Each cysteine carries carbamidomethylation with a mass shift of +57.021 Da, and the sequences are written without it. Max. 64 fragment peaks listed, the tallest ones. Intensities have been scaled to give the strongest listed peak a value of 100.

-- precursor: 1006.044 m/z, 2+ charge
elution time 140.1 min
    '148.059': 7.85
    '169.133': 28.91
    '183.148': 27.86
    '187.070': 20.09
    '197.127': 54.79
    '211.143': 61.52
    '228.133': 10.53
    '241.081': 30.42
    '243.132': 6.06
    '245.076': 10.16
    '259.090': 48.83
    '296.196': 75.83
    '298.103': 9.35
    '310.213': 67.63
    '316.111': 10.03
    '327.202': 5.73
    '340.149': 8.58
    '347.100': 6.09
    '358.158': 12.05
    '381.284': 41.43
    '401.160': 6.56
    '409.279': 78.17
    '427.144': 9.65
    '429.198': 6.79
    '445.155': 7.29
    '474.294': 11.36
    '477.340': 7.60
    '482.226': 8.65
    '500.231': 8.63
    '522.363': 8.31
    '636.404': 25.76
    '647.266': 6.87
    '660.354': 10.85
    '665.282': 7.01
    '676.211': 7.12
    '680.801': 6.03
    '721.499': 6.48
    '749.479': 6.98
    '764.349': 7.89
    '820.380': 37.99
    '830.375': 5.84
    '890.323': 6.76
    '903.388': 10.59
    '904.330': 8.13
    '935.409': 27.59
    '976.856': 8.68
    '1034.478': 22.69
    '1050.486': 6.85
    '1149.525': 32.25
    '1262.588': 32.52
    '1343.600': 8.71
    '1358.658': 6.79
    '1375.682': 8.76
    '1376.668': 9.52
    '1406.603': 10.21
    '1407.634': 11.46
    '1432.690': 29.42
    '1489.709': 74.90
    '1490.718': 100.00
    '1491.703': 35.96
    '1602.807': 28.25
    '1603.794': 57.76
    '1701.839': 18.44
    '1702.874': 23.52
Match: LPVVIGGLLDVDCGEDVIK - near certain
Chemical formula: C89H151N21O29S
Cleavages seen: 12 of 18
From protein: Clathrin heavy chain (MEDL_5852, A0A8S3Q3R5)
Measured neutral mass: 2010.073 Da
Ions assigned: 169.133 (int PV-CO), 183.148 (a2), 187.070 (int GE), 197.127 (int PV), 211.143 (b2), 228.133 (int IGG), 245.076 (int ED), 296.196 (int PVV), 310.213 (b3), 327.202 (int VIGG), 347.100 (int CGE), 381.284 (a4), 409.279 (b4), 474.294 (y4), 522.363 (b5), 636.404 (b7), 660.354 (y6), 721.499 (a8), 749.479 (b8), 820.380 (y7), 935.409 (y8), 1034.478 (y9), 1262.588 (y11), 1358.658 (y12-NH3), 1375.682 (y12), 1432.690 (y13), 1489.709 (y14), 1490.718 (y14 isotope), 1602.807 (y15), 1701.839 (y16)

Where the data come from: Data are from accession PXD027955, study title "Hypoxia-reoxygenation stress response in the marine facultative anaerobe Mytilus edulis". The biological material was derived from Mytilus edulis. Proteins were proteolysed with trypsin. Instrument for these spectra: Q Exactive.